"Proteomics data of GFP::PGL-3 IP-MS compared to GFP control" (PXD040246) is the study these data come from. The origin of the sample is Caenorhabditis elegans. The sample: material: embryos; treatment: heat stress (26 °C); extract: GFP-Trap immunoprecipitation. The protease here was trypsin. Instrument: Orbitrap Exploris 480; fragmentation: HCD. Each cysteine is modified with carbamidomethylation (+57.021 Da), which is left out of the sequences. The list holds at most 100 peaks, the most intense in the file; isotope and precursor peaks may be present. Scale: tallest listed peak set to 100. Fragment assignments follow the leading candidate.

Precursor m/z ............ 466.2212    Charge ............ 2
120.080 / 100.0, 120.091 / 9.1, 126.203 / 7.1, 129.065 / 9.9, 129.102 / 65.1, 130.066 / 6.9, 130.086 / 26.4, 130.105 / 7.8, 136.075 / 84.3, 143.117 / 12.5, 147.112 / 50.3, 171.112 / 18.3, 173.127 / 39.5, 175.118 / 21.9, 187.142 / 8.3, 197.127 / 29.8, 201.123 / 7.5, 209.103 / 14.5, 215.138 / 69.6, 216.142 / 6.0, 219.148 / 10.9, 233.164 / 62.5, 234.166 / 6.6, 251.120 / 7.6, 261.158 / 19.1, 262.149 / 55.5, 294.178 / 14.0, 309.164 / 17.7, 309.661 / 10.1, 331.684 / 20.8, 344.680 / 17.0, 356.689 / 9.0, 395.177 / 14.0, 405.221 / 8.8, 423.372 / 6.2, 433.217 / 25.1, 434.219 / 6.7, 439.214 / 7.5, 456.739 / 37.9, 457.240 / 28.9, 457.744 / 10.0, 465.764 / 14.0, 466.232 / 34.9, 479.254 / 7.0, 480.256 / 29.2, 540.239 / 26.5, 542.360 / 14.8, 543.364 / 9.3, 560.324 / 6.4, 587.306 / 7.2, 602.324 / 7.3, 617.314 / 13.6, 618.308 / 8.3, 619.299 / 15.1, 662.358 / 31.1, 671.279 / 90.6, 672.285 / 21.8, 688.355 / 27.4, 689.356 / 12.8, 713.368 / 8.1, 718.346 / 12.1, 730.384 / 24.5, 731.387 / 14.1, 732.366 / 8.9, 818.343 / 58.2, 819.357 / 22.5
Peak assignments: y1 (175.118), y2 (262.149), y4 (540.239), y5 (671.279), y6 (818.343), b2 (261.158), a2 (233.164), imm. F (120.080), imm. Y (136.075), a2 13C (234.166), y5 13C (672.285)
Proposed peptide: IFMYDSR
ID confidence: strong, 95%
Not ruled out: none close
PTMs: none; Backbone bonds with an ion: 5 of 6; Species: Caenorhabditis elegans; Order not fixed by the main ion series: Y4-D5